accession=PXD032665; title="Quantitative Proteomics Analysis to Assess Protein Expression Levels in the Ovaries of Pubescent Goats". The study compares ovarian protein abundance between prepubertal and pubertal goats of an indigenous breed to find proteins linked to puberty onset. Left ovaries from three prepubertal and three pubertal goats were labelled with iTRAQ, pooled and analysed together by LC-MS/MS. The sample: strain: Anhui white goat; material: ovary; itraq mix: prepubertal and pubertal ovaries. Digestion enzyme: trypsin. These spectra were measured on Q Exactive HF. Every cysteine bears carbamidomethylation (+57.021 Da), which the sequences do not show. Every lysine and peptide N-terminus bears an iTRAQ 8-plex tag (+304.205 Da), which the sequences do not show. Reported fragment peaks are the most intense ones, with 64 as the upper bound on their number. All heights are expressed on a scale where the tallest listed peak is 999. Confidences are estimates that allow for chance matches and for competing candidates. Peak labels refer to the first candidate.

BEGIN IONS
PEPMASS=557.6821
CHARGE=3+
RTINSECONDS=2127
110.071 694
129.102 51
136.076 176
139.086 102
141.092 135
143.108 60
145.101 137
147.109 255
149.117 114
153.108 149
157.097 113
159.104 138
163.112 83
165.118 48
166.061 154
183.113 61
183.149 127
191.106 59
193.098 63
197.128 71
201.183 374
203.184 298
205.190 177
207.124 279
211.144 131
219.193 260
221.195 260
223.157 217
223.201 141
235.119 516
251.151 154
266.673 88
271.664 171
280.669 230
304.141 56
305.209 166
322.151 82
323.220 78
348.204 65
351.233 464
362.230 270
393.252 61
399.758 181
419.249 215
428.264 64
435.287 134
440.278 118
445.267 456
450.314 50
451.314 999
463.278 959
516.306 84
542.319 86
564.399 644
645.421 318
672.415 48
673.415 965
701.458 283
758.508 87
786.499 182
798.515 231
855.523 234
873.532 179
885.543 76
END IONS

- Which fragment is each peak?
  451.314: y1+ | 564.399: y2+ | 701.458: y3+ | 351.233: y3++ | 798.515: y4+ | 399.758: y4++ | 885.543: y5+ | 362.230: b1+ | 463.278: b2+ | 673.415: b4+ | 786.499: b5+ | 873.532: b6+ | 445.267: b2-H2O+ | 542.319: b3-H2O+ | 855.523: b6-H2O+ | 435.287: a2+ | 645.421: a4+ | 758.508: a5+ | 183.149: PL-CO internal | 207.124: PH-CO internal | 211.144: PL internal | 235.119: PH internal | 251.151: HI internal | 304.141: SPH-H2O internal | 322.151: SPH internal | 348.204: PHI internal | 110.071: imm. H | 305.209: intact tag

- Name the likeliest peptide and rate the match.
  GTPLISPHIK (almost certain)